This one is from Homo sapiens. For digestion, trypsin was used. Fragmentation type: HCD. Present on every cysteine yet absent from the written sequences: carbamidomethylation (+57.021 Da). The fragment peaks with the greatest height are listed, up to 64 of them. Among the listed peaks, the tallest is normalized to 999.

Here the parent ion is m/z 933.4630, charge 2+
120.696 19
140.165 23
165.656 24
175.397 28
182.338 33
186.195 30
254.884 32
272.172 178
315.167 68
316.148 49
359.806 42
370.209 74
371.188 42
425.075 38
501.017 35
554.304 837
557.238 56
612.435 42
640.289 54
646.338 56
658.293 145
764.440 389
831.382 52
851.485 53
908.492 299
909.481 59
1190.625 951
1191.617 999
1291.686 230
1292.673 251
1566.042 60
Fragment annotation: y12 at 1190.625; y5 at 554.304; y7 at 764.440; y9 at 908.492; y13 at 1291.686; y2 at 272.172; b6-H2O at 658.293; y13^2 at 646.338; b5-H2O at 557.238; b3 at 316.148
Hits: {"LSN(deam)MQTPGQGSPLPGQPR": "55%", "LSNMQ(deam)TPGQGSPLPGQPR": "35%"}
Localization is not certain.
Observed mass: 1864.911 Da